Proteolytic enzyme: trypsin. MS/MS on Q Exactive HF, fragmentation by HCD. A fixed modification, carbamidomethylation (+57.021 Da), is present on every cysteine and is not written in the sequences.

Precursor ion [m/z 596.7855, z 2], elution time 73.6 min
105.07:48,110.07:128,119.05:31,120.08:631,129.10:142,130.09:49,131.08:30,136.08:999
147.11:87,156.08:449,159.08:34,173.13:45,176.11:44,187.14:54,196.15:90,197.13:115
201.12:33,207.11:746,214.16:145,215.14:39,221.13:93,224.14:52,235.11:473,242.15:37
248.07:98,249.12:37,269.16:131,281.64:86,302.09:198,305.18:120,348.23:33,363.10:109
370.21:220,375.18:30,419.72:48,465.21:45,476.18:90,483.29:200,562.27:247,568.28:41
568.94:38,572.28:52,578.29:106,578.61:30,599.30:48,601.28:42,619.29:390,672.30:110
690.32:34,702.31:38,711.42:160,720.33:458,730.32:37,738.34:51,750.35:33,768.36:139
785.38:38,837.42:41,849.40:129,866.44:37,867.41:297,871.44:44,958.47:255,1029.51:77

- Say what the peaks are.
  [(156.08, "y1 +H"), (269.16, "y2 +I"), (370.21, "y3 +T"), (483.29, "y4 +L"), (711.42, "y6 +DI"), (871.44, "y7 +C"), (958.47, "y8 +S"), (1029.51, "y9 +A"), (235.11, "b2 +YA"), (207.11, "a2"), (131.08, "int AS-CO"), (159.08, "int AS"), (187.14, "int LT-CO"), (197.13, "int LT-H2O"), (215.14, "int LT"), (248.07, "int SC"), (363.10, "int SCD"), (476.18, "int SCDI"), (110.07, "immonium H"), (136.08, "immonium Y")]

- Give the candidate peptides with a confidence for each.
  YASCDILTIH 0.99